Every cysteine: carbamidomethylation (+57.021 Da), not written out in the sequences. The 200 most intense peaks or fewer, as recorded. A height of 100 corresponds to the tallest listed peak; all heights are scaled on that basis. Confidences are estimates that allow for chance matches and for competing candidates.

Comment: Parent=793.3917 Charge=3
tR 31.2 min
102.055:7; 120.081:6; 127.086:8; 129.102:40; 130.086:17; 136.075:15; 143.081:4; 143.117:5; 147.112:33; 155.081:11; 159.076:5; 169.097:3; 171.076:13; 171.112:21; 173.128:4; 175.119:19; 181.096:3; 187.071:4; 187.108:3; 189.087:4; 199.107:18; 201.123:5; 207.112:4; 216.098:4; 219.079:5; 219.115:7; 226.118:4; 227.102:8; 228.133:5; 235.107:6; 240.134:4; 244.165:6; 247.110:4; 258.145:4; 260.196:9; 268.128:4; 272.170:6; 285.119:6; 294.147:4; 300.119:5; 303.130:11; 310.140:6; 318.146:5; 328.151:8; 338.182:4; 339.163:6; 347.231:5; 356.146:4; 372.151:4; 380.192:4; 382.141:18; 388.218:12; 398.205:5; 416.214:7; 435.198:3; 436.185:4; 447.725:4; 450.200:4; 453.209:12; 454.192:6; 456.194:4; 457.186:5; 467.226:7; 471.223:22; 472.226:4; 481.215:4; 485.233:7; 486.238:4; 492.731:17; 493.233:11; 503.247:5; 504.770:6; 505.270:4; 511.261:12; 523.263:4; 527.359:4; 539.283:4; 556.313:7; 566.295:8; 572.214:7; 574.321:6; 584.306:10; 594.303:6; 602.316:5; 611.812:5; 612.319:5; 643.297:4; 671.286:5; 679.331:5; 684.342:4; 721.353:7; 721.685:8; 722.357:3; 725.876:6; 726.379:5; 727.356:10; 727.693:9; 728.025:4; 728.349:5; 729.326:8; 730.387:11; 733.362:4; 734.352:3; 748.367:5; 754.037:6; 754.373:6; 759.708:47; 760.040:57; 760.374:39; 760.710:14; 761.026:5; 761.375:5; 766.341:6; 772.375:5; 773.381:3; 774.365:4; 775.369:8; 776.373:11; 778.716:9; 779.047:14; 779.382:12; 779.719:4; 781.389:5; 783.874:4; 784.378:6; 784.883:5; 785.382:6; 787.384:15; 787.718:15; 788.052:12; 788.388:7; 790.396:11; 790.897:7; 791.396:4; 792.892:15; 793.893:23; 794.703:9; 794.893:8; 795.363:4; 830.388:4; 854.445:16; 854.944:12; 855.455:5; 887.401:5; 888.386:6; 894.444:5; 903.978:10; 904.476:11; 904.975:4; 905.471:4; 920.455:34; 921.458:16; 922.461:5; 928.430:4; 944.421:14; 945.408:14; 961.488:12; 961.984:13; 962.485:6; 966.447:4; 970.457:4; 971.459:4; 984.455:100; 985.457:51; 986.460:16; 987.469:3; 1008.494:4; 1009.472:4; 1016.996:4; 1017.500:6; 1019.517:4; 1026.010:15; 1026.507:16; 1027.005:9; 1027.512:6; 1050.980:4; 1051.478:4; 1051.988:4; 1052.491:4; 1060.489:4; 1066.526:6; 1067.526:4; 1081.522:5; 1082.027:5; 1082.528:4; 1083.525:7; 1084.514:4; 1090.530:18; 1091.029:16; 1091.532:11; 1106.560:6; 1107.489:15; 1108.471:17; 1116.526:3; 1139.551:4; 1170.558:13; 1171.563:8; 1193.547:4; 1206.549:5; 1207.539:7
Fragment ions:
* 147.112 = y1
* 260.196 = y2
* 347.231 = y3
* 504.770 = y9++
* 611.812 = y11++
* 725.876 = y13++
* 790.396 = y14++
* 854.445 = y15++
* 903.978 = y16++
* 961.488 = y17++
* 1026.010 = y18++
* 684.342 = y18+++
* 1090.530 = y19++
* 727.356 = y19+++
* 759.708 = y20+++
* 199.107 = b2
* 328.151 = b3
* 457.186 = b4
* 572.214 = b5
* 671.286 = b6
* 928.430 = b8
* 1116.526 = b20++
* 129.102 = y1-H2O
* 130.086 = y1-NH3
* 748.367 = y7-NH3
* 781.389 = y14-H2O++
* 1016.996 = y18-H2O++
* 1017.500 = y18-NH3++
* 1081.522 = y19-H2O++
* 181.096 = b2-H2O
* 310.140 = b3-H2O
* 456.194 = b8-NH3++
* 1009.472 = b9-H2O
* 1050.980 = b19-H2O++
* 171.112 = a2
* 787.384 = prec-H2O+++
* 356.146 = int PEE
* 102.055 = imm. E
* 505.270 = y9++ iso1
* 612.319 = y11++ iso1
* 726.379 = y13++ iso1
* 727.693 = y19+++ iso1
* 728.025 = y19+++ iso2
* 760.040 = y20+++ iso1
* 760.374 = y20+++ iso2
* 760.710 = y20+++ iso3
* 787.718 = prec-H2O+++ iso1
* 788.052 = prec-H2O+++ iso2
* 788.388 = prec-H2O+++ iso3
* 790.897 = y14++ iso1
* 791.396 = y14++ iso2
* 854.944 = y15++ iso1
* 904.476 = y16++ iso1
* 904.975 = y16++ iso2
* 905.471 = y16++ iso3
* 961.984 = y17++ iso1
* 962.485 = y17++ iso2
* 1026.507 = y18++ iso1
* 1027.005 = y18++ iso2
* 1027.512 = y18++ iso3
* 1051.478 = b19-H2O++ iso1
* 1051.988 = b19-H2O++ iso2
* 1052.491 = b19-H2O++ iso3
* 1082.027 = y19-H2O++ iso1
* 1082.528 = y19-H2O++ iso2
* 1091.029 = y19++ iso1
* 1091.532 = y19++ iso2
Rank 1: TPEEDVKEVEVDRSETSTSLK, near certain
Formula: C98H164N26O42 | Theoretical neutral mass: 2377.1496 Da | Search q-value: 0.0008 | Taxon: Homo sapiens | Observed mass: 2377.153 Da | Stretches of unproven order: V9-E10, V11-D12, R13-T18

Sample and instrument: Biological source: Homo sapiens. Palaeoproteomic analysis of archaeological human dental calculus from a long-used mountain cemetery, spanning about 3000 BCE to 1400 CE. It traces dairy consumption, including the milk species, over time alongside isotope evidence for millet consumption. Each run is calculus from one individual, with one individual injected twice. Sample conditions: material: dental calculus; extract: EDTA demineralization, FASP tryptic digest. Peptides were produced with trypsin as the protease. Acquired on Q Exactive HF.